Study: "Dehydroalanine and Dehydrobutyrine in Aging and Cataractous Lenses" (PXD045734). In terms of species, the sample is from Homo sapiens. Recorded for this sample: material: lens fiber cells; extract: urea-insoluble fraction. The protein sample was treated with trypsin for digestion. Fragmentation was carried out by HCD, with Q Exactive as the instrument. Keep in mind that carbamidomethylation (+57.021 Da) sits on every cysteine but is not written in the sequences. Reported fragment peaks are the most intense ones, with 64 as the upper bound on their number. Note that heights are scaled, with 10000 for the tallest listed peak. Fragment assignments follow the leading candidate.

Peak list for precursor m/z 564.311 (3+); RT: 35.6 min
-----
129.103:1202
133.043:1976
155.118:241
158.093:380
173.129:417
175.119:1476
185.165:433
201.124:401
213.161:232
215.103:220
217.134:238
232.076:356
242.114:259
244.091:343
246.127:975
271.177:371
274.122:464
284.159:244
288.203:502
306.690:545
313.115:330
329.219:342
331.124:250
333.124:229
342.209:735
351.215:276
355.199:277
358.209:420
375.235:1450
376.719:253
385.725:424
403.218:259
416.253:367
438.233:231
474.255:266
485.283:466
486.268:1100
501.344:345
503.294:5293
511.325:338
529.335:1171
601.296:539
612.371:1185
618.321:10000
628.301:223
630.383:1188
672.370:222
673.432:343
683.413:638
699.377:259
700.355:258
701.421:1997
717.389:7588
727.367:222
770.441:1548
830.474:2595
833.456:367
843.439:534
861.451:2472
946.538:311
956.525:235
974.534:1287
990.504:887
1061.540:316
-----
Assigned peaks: 175.119 y1 +R; 288.203 y2 +L; 375.235 y3 +S; 503.294 y4 +Q; 618.321 y5 +D; 717.389 y6 +V; 830.474 y7 +L; 990.504 y8 +C; 1061.540 y9 +A; 329.219 b3 +KVT; 416.253 b4 +S; 529.335 b5 +L; 630.383 b6 +T; 701.421 b7 +A; 351.215 b7 2+; 861.451 b8 +C; 974.534 b9 +L; 158.093 y1-NH3; 271.177 y2-NH3; 358.209 y3-NH3; 485.283 y4-H2O; 486.268 y4-NH3; 601.296 y5-NH3; 699.377 y6-H2O; 511.325 b5-H2O; 612.371 b6-H2O; 306.690 b6-H2O 2+; 683.413 b7-H2O; 342.209 b7-H2O 2+; 843.439 b8-H2O; 956.525 b9-H2O; 833.456 a8; 946.538 a9; 173.129 VT-CO internal; 185.165 LV-CO internal; 201.124 VT internal; 213.161 LV internal; 215.103 VD internal; 232.076 AC internal; 244.091 DQ internal; 246.127 CL-CO internal; 274.122 CL internal; 313.115 DQS-H2O internal; 331.124 DQS internal; 333.124 TAC internal; 403.218 TSLT internal; 133.043 immonium C(cam)
Peptide: KVTSLTACLVDQSLR
Probability correct: 99%
Modifications: only the fixed ones
Chemical formula: C71H127N21O24S
Measured neutral mass: 1689.911 Da
Specificity: one end was not made by the enzyme
Stretches of unproven order: K1-T3